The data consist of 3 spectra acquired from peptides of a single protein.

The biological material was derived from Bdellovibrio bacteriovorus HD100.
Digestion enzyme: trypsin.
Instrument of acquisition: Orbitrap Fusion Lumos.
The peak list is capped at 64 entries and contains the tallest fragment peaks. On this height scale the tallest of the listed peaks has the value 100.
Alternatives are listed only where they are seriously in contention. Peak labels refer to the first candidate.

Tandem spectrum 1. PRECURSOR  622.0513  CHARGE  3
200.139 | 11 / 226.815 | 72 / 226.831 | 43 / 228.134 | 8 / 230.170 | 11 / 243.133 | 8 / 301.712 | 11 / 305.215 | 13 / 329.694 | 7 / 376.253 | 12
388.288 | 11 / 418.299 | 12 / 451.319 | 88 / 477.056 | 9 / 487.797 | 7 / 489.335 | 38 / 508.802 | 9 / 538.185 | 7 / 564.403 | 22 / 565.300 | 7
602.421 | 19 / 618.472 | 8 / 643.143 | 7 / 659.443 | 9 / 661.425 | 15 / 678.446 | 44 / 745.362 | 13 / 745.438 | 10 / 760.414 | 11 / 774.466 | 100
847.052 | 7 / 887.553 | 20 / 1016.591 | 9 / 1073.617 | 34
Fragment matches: y1 +K[TMTpro] 451.319, y2 +I 564.403, y3 +N 678.446, b1 +[TMTpro]-A 376.253, b2 +L 489.335, b3 +L 602.421, b4 +G 659.443, b5 +D 774.466, b6 +I 887.553, b7 +E 1016.591, b8 +G 1073.617, y3-17 661.425, internal IN-28 200.139, internal IN 228.134, internal IE 243.133, intact tag 305.215
Best hit: [TMTpro]-ALLGDIEGINIK[TMTpro] (confidence 99%)

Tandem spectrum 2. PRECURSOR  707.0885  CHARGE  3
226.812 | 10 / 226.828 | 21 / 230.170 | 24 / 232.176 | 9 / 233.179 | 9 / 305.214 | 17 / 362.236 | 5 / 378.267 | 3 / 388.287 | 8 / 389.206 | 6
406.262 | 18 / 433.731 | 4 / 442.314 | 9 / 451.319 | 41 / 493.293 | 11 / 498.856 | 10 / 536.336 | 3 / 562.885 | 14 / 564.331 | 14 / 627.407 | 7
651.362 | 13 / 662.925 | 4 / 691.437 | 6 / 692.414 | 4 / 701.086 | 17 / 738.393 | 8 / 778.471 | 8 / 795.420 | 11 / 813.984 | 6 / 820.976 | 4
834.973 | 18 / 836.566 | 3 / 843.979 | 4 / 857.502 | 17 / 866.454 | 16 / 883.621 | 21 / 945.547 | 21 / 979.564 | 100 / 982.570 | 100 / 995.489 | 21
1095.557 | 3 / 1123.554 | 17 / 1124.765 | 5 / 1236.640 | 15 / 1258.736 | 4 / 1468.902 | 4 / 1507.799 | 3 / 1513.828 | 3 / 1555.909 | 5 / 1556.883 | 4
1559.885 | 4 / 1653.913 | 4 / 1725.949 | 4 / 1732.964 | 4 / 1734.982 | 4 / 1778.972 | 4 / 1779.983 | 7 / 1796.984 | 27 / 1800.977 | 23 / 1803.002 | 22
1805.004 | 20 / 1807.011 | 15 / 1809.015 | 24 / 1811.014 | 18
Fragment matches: y1 +K[TMTpro] 451.319, y2 +K[TMTpro] 883.621, y2^2 442.314, y3^2 +I 498.856, y4 +Q 1124.765, y4^2 562.885, y5^2 +E 627.407, y6^2 +A 662.925, y7^2 +G 691.437, y8 +S 1468.902, y9^2 +S 778.471, y10^2 +A 813.984, y11^2 +S 857.502, b1 +[TMTpro]-T 406.262, b2 +S 493.293, b3 +A 564.331, b4 +S 651.362, b5 +S 738.393, b6 +G 795.420, b7 +A 866.454, b8 +E 995.489, b9 +Q 1123.554, b10 +I 1236.640, b11^2 +K[TMTpro] 834.973, a1 378.267, a3 536.336, a9 1095.557, prec-18^3 701.086, intact tag 305.214
Best hit: [TMTpro]-TSASSGAEQIK[TMTpro]K[TMTpro] (confidence 99%)

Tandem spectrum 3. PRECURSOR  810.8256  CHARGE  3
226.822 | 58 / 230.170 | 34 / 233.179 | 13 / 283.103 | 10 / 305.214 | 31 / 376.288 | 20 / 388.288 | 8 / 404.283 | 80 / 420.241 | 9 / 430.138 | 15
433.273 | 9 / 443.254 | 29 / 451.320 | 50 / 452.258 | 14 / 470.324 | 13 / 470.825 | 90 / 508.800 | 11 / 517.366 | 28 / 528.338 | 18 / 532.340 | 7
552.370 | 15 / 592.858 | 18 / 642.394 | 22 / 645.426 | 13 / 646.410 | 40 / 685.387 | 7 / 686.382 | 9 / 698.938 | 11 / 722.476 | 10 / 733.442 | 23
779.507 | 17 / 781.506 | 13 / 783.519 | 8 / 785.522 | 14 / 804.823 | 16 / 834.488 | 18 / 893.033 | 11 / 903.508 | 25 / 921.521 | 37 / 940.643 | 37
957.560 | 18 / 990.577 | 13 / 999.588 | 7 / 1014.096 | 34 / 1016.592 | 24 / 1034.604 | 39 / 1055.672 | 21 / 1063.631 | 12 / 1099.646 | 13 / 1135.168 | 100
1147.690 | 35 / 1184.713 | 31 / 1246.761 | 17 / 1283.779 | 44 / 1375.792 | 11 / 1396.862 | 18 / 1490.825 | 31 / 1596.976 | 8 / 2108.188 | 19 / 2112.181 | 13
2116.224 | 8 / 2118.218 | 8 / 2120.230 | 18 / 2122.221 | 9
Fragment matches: y1 +K[TMTpro] 451.320, y3 +GK[TMTpro] 940.643, y3^2 470.825, y4 +D 1055.672, y4^2 528.338, y5 +E 1184.713, y5^2 592.858, y6 +V 1283.779, y6^2 642.394, y7 +I 1396.862, y7^2 698.938, y9 +SL 1596.976, y11^2 +ST 893.033, y12^2 +E 957.560, y13^2 +L 1014.096, b1 +[TMTpro]-V 404.283, b2 +L 517.366, b3 +E 646.410, b4 +S 733.442, b5 +T 834.488, b6 +S 921.521, b7 +L 1034.604, b8 +I 1147.690, b9 +V 1246.761, b10 +E 1375.792, b11 +D 1490.825, b13^2 +GK[TMTpro] 990.577, b6-18 903.508, b7-18 1016.592, a1 376.288, prec-18^3 804.823, intact tag 305.214
Best hit: [TMTpro]-VLESTSLIVEDGK[TMTpro]K[TMTpro] (confidence 99%)

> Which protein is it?
Putative pilus assembly transmembrane protein (PilQ, Q6MRH2).

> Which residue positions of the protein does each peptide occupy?
ALLGDIEGINIK (132-143), VLESTSLIVEDGKK (345-358), TSASSGAEQIKK (492-503).

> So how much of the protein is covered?
38 of its 509 residues (7%).